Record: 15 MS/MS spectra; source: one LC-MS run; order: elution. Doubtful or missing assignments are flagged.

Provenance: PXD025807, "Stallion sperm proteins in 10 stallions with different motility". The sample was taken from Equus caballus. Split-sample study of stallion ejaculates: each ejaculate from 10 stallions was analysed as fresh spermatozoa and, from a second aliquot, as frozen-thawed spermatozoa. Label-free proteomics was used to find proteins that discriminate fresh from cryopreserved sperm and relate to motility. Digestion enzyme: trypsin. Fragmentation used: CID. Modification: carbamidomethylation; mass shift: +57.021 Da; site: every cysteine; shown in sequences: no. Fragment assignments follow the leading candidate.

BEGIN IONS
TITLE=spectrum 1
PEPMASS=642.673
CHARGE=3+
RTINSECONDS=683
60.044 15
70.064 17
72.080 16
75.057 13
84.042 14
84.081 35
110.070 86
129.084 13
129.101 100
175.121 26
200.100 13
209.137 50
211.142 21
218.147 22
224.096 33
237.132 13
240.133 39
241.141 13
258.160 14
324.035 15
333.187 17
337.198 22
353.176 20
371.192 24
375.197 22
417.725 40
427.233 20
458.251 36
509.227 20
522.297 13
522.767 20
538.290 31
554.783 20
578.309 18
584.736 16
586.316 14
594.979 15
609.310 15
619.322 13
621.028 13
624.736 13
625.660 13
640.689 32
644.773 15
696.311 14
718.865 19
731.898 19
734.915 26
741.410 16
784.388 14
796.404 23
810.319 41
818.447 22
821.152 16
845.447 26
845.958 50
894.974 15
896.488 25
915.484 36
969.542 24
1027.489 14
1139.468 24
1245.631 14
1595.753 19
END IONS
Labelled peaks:
| m/z | ion |
|---|---|
| 218.147 | y2 |
| 818.447 | y7 |
| 731.898 | y13(2+) |
| 845.447 | y15(2+) |
| 894.974 | y16(2+) |
| 237.132 | b2 |
| 554.783 | b10(2+) |
| 1595.753 | b14 |
| 129.101 | y1-H2O |
| 1245.631 | y11-NH3 |
| 417.725 | b8-H2O(2+) |
| 209.137 | a2 |
| 60.044 | imm S |
| 72.080 | imm V |
| 84.042 | imm E-H2O |
| 84.081 | imm K-NH3 |
| 110.070 | imm H |
Peptide: HVVQSLSTQQEKETIAK (confidence 90%)
Calculated mass: 1925.0218 Da
Explained intensity: 35%
Protein: ATP synthase subunit b (ATP5PB, A0A9L0TAR1)
Position in protein: 253-269
Measured neutral mass: 1924.997 Da

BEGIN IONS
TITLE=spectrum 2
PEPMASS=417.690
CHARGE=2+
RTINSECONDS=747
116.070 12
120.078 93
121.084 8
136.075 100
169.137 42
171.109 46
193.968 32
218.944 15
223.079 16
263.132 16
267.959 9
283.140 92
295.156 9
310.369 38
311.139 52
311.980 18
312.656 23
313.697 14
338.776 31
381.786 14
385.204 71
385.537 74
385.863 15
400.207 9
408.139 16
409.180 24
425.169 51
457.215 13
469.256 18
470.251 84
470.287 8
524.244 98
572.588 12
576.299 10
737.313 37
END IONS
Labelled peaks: nothing assigned
Peptide: no peptide assigned
Measured neutral mass: 833.365 Da

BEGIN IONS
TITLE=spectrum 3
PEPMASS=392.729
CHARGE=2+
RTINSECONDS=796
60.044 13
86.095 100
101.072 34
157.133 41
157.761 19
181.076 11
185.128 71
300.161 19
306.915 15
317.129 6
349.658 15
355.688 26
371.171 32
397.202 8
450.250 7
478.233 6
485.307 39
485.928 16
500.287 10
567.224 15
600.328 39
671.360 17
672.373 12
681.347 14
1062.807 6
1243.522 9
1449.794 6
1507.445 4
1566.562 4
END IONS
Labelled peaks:
| m/z | ion |
|---|---|
| 485.307 | y4 |
| 600.328 | y5 |
| 671.360 | y6 |
| 185.128 | b2 |
| 300.161 | b3 |
| 397.202 | b4 |
| 157.133 | a2 |
| 86.095 | imm L/I |
Peptide: LADPLQK (confidence 90%)
Calculated mass: 783.4491 Da
Explained intensity: 54%
Protein: Dynein regulatory complex subunit 4 (GAS8, F7E0F1)
Position in protein: 279-285
Measured neutral mass: 783.443 Da

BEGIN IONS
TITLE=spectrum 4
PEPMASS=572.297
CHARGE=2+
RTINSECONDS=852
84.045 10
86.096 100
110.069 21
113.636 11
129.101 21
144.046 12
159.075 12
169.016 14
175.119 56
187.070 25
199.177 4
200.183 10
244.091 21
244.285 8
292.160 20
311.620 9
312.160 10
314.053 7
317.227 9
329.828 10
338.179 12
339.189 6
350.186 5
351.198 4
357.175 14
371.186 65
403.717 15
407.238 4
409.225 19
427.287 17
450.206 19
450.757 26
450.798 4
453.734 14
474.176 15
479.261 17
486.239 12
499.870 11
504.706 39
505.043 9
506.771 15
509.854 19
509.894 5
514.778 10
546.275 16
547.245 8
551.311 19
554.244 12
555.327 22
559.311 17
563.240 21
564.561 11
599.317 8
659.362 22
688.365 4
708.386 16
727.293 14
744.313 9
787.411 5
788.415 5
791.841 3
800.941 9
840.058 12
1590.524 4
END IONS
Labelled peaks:
| m/z | ion |
|---|---|
| 175.119 | y1 |
| 338.179 | y2 |
| 409.225 | y3 |
| 546.275 | y4 |
| 659.362 | y5 |
| 787.411 | y6 |
| 450.757 | y7(2+) |
| 479.261 | y8(2+) |
| 514.778 | y9(2+) |
| 187.070 | b2 |
| 244.091 | b3 |
| 357.175 | b4 |
| 403.717 | b8(2+) |
| 788.415 | b8-H2O |
| 159.075 | a2 |
| 84.045 | imm Q-NH3 |
| 86.096 | imm L/I |
| 110.069 | imm H |
Peptide: DAGLQLHAYR (confidence 99%)
Calculated mass: 1142.5833 Da
Explained intensity: 41%
Protein: Aspartate aminotransferase, mitochondrial (GOT2, P08907)
Position in protein: 142-151
Measured neutral mass: 1142.579 Da

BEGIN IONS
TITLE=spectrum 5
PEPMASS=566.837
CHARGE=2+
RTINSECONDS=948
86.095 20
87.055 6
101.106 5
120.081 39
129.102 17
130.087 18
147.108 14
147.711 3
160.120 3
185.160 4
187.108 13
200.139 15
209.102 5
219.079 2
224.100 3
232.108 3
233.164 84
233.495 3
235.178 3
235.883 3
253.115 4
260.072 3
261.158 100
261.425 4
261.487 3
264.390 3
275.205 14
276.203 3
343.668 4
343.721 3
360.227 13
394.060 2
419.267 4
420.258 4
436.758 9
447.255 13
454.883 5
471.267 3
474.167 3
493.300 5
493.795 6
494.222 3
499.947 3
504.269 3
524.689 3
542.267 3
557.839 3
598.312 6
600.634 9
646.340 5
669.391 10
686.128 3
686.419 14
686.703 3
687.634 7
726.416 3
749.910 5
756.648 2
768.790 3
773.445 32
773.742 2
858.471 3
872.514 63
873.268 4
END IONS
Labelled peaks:
| m/z | ion |
|---|---|
| 275.205 | y2 |
| 686.419 | y6 |
| 773.445 | y7 |
| 872.514 | y8 |
| 436.758 | y8(2+) |
| 493.300 | y9(2+) |
| 261.158 | b2 |
| 360.227 | b3 |
| 447.255 | b4 |
| 858.471 | b8 |
| 493.795 | b9(2+) |
| 129.102 | y1-H2O |
| 130.087 | y1-NH3 |
| 669.391 | y6-NH3 |
| 233.164 | a2 |
| 557.839 | p-H2O(2+) |
| 187.108 | int. VS |
| 86.095 | imm L/I |
| 87.055 | imm N |
| 101.106 | imm K |
| 120.081 | imm F |
Peptide: FIVSPSNLKK (confidence 99%)
Calculated mass: 1131.6652 Da
Explained intensity: 74%
Protein: LRRC37A/B like protein 1 C-terminal domain-containing protein (LOC100063851, A0A9L0T5T2)
Position in protein: 222-231
Measured neutral mass: 1131.659 Da

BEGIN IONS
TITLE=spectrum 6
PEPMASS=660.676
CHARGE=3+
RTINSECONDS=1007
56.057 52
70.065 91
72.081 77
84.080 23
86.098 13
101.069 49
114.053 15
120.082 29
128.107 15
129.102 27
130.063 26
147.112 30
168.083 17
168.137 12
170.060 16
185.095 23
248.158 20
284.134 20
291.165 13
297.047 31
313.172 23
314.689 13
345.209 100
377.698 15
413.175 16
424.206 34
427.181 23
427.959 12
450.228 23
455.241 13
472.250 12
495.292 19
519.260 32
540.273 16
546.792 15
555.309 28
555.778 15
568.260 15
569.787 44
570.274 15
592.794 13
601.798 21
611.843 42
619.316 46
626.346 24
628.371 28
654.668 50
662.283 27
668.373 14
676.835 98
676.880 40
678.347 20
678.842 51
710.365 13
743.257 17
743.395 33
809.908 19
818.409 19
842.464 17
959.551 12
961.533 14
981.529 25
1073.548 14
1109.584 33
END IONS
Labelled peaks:
| m/z | ion |
|---|---|
| 147.112 | y1 |
| 248.158 | y2 |
| 345.209 | y3 |
| 628.371 | y6 |
| 314.689 | y6(2+) |
| 743.395 | y7 |
| 842.464 | y8 |
| 472.250 | y9(2+) |
| 678.347 | y12(2+) |
| 313.172 | b5(2+) |
| 519.260 | b8(2+) |
| 569.787 | b9(2+) |
| 619.316 | b10(2+) |
| 676.835 | b11(2+) |
| 818.409 | b14(2+) |
| 129.102 | y1-H2O |
| 809.908 | b14-NH3(2+) |
| 654.668 | p-H2O(3+) |
| 70.065 | imm P |
| 72.081 | imm V |
| 84.080 | imm K-NH3 |
Peptide: KRNPEPWETVDPSVPTK (confidence 99%)
Calculated mass: 1979.0112 Da
Explained intensity: 46%
Measured neutral mass: 1979.006 Da

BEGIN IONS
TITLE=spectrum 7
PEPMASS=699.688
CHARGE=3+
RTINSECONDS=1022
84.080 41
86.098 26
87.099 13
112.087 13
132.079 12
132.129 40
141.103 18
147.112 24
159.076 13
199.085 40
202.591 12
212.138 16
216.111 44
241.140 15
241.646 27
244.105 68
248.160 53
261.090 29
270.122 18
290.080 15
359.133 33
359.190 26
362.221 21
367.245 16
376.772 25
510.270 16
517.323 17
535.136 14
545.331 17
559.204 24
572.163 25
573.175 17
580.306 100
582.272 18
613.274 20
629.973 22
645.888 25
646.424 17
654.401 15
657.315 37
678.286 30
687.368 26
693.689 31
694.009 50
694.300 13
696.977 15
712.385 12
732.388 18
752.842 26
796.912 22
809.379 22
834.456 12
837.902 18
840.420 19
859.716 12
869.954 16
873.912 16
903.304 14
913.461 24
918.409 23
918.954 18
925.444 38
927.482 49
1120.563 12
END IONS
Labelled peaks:
| m/z | ion |
|---|---|
| 147.112 | y1 |
| 248.160 | y2 |
| 654.401 | y11(2+) |
| 834.456 | y14(2+) |
| 869.954 | y15(2+) |
| 927.482 | y16(2+) |
| 244.105 | b2 |
| 359.133 | b3 |
| 925.444 | b16(2+) |
| 359.190 | y3-H2O |
| 645.888 | y11-NH3(2+) |
| 918.954 | y16-NH3(2+) |
| 216.111 | a2 |
| 693.689 | p-H2O(3+) |
| 694.009 | p-NH3(3+) |
| 367.245 | int. RPI |
| 84.080 | imm K-NH3 |
| 86.098 | imm L/I |
| 112.087 | imm R-NH3 |
Peptide: GWDAACERPIRPPLTETK (confidence 90%)
Calculated mass: 2096.0473 Da
Explained intensity: 38%
Protein: hexokinase (HK1, A0A3Q2H007)
Position in protein: 8-25
Measured neutral mass: 2096.042 Da

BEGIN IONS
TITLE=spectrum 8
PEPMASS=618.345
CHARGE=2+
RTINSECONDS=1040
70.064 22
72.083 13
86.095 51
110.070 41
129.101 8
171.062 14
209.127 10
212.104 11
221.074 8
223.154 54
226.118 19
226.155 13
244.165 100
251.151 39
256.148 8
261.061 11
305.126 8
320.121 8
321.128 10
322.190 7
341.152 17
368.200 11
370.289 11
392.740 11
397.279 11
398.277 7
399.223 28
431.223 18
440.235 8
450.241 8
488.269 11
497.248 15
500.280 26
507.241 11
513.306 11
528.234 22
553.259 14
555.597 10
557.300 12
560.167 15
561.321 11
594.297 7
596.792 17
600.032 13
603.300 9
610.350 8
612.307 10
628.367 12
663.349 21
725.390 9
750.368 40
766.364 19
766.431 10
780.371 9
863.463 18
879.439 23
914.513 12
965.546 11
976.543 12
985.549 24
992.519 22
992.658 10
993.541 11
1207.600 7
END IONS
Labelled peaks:
| m/z | ion |
|---|---|
| 244.165 | y2 |
| 914.513 | y8 |
| 985.549 | y9 |
| 251.151 | b2 |
| 322.190 | b3 |
| 553.259 | b5 |
| 766.364 | b7 |
| 879.439 | b8 |
| 440.235 | b8(2+) |
| 992.519 | b9 |
| 129.101 | y1-H2O |
| 226.155 | y2-H2O |
| 431.223 | b8-H2O(2+) |
| 223.154 | a2 |
| 70.064 | imm P |
| 72.083 | imm V |
| 86.095 | imm L/I |
| 110.070 | imm H |
Peptide: HLAACVNLIPK (confidence 99%)
Calculated mass: 1234.6856 Da
Explained intensity: 45%
Measured neutral mass: 1234.675 Da

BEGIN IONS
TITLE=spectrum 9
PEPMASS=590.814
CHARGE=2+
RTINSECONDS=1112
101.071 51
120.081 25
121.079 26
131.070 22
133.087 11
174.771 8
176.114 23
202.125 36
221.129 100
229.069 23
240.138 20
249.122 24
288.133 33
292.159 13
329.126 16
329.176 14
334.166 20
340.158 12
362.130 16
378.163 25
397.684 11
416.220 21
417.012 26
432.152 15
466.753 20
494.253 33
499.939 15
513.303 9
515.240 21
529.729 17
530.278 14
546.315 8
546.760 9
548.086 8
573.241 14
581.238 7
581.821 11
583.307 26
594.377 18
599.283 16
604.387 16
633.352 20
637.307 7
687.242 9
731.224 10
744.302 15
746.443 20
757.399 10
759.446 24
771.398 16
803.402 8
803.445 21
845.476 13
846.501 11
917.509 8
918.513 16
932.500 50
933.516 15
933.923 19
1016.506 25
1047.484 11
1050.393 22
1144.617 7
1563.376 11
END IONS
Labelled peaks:
| m/z | ion |
|---|---|
| 546.315 | y5 |
| 633.352 | y6 |
| 746.443 | y7 |
| 932.500 | y9 |
| 466.753 | y9(2+) |
| 249.122 | b2 |
| 378.163 | b3 |
| 329.176 | y3-NH3 |
| 1016.506 | b10-H2O |
| 221.129 | a2 |
| 101.071 | imm Q |
| 120.081 | imm F |
Peptide: TFEGLSLSQAK (confidence 99%)
Calculated mass: 1179.6136 Da
Explained intensity: 31%
Protein: Radial spoke head protein 9 homolog (RSPH9, A0A9L0TK33)
Position in protein: 172-182
Measured neutral mass: 1179.613 Da

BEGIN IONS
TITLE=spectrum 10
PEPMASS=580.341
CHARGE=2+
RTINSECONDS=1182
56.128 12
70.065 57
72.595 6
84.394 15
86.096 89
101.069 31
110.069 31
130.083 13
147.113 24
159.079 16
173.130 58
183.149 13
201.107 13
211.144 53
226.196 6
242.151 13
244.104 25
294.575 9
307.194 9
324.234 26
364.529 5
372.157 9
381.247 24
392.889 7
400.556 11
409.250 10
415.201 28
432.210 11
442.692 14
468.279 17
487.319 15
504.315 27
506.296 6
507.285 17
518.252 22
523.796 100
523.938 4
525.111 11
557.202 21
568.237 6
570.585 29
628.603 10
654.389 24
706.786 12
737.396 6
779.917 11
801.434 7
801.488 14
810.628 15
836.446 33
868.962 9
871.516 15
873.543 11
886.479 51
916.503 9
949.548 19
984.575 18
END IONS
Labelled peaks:
| m/z | ion |
|---|---|
| 147.113 | y1 |
| 409.250 | y3 |
| 506.296 | y4 |
| 836.446 | y8 |
| 949.548 | y9 |
| 523.796 | y10(2+) |
| 211.144 | b2 |
| 324.234 | b3 |
| 381.247 | b4 |
| 468.279 | b5 |
| 654.389 | b7 |
| 183.149 | a2 |
| 70.065 | imm P |
| 86.096 | imm L/I |
Peptide: LPLGSVSPYVK (confidence 99%)
Calculated mass: 1158.6649 Da
Explained intensity: 42%
Protein: Stabilizer of axonemal microtubules 4 (SAXO4, F7E1Q5)
Position in protein: 156-166
Measured neutral mass: 1158.667 Da

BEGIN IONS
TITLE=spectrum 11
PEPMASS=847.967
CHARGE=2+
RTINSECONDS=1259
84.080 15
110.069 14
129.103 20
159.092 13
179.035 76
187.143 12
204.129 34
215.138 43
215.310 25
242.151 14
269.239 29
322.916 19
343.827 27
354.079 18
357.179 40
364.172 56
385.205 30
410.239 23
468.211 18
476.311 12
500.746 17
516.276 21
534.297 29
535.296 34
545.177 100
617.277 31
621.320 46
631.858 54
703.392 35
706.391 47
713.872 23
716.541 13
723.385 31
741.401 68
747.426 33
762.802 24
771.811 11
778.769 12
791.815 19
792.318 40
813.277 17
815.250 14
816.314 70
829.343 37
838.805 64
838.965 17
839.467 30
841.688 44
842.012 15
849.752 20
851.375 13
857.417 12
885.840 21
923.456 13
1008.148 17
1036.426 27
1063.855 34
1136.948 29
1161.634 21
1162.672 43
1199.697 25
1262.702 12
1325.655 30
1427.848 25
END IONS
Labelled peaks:
| m/z | ion |
|---|---|
| 204.129 | y2 |
| 747.426 | y7 |
| 1161.634 | y11 |
| 1262.702 | y12 |
| 631.858 | y12(2+) |
| 215.138 | b2 |
| 534.297 | b5 |
| 621.320 | b6 |
| 129.103 | y1-H2O |
| 516.276 | b5-H2O |
| 187.143 | a2 |
| 838.965 | p-H2O(2+) |
| 839.467 | p-NH3(2+) |
| 84.080 | imm K-NH3 |
Peptide: TLAFTSVDLTNKVTGK (confidence 90%)
Calculated mass: 1693.9251 Da
Explained intensity: 21%
Protein: Acyl-coenzyme A thioesterase 13 (ACOT13, A0A3Q2HGG3)
Position in protein: 146-161
Measured neutral mass: 1693.919 Da

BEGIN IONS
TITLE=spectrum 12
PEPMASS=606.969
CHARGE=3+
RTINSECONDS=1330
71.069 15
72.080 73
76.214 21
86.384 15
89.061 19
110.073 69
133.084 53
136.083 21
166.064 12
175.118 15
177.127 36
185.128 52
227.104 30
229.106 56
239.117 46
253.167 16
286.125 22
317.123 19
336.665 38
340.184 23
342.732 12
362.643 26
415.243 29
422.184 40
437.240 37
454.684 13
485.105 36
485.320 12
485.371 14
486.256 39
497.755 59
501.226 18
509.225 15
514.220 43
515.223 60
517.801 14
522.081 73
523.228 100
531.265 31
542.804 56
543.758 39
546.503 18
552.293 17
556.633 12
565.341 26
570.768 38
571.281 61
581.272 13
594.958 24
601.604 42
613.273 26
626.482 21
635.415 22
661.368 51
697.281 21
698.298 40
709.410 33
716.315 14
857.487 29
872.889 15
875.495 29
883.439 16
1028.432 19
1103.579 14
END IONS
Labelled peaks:
| m/z | ion |
|---|---|
| 175.118 | y1 |
| 661.368 | y5 |
| 875.495 | y7 |
| 1103.579 | y9 |
| 552.293 | y9(2+) |
| 716.315 | b7 |
| 523.228 | b10(2+) |
| 857.487 | y7-H2O |
| 698.298 | b7-H2O |
| 514.220 | b10-H2O(2+) |
| 570.768 | b11-H2O(2+) |
| 340.184 | int. IPE |
| 110.073 | imm H |
Peptide: HGPGHETPMTIPELFR (confidence 90%)
Calculated mass: 1817.8883 Da
Explained intensity: 24%
Protein: long-chain-fatty-acid--CoA ligase (ACSBG2, A0A3Q2H0M2)
Position in protein: 26-41
Measured neutral mass: 1817.885 Da

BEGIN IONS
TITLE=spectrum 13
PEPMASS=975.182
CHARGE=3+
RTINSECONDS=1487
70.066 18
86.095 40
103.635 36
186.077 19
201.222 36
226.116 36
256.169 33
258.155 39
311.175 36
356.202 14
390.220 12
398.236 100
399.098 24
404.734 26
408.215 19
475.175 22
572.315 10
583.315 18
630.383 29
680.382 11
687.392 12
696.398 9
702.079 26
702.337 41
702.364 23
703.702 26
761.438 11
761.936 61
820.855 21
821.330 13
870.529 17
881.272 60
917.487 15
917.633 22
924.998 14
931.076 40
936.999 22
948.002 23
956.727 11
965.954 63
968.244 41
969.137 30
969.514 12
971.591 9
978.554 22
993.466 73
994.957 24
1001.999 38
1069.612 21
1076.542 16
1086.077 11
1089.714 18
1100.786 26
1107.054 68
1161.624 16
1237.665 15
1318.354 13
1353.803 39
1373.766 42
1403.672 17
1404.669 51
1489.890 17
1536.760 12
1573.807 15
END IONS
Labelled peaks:
| m/z | ion |
|---|---|
| 1076.542 | y9 |
| 1403.672 | y12 |
| 702.337 | y12(2+) |
| 1001.999 | y17(2+) |
| 1107.054 | y19(2+) |
| 258.155 | b2 |
| 583.315 | b5 |
| 356.202 | b6(2+) |
| 404.734 | b7(2+) |
| 630.383 | b11(2+) |
| 1373.766 | b12 |
| 687.392 | b12(2+) |
| 993.466 | y17-NH3(2+) |
| 969.514 | p-NH3(3+) |
| 70.066 | imm P |
| 86.095 | imm L/I |
Peptide: RTEPVKPIPQLNFPTEPLDCLTTTR (confidence 90%)
Calculated mass: 2922.5273 Da
Explained intensity: 29%
Protein: Stabilizer of axonemal microtubules 1 (SAXO1, A0A5F5PLW0)
Position in protein: 354-378
Measured neutral mass: 2922.524 Da

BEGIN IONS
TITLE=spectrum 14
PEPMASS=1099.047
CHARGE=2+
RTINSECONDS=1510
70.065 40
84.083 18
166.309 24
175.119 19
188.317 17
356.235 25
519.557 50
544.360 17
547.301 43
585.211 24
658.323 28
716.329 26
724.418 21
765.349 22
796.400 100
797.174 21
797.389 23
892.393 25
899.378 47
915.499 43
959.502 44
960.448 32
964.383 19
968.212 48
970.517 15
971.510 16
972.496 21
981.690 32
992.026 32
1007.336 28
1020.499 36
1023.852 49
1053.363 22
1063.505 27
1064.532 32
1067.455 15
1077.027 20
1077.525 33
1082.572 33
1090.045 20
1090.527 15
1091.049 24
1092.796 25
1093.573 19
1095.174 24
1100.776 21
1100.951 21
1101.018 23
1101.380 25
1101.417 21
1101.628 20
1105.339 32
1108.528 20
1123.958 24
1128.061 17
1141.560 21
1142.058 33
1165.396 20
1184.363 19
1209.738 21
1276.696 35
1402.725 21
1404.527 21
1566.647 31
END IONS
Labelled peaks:
| m/z | ion |
|---|---|
| 175.119 | y1 |
| 547.301 | y5 |
| 796.400 | b6 |
| 1108.528 | b9 |
| 658.323 | y6-H2O |
| 716.329 | y7-NH3 |
| 960.448 | y17-NH3(2+) |
| 1090.045 | p-H2O(2+) |
| 1090.527 | p-NH3(2+) |
| 70.065 | imm P |
Peptide: IFTYRDPNTGWIGELGAMR (confidence 60%)
Measured neutral mass: 2196.079 Da

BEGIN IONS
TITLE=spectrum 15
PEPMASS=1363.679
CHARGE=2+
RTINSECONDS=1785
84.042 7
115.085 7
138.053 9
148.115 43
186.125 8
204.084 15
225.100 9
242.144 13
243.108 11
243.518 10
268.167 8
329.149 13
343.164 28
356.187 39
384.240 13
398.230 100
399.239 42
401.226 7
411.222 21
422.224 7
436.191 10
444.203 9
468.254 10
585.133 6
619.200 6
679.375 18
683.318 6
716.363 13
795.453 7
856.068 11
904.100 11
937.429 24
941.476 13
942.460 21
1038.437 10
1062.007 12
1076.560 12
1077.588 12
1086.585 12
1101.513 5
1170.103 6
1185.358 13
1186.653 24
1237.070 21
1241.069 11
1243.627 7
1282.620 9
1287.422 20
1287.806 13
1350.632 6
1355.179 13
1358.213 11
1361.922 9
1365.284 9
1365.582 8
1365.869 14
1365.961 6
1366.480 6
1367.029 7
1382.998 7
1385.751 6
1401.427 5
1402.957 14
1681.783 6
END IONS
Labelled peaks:
| m/z | ion |
|---|---|
| 1076.560 | y9 |
| 243.108 | b2 |
| 356.187 | b3 |
| 941.476 | b9 |
| 716.363 | y6-H2O |
| 942.460 | y16-NH3(2+) |
| 225.100 | b2-H2O |
| 1355.179 | p-NH3(2+) |
Peptide: NQIASPSKDYAFNTLTQLEMDLVK (confidence 60%)
Measured neutral mass: 2725.343 Da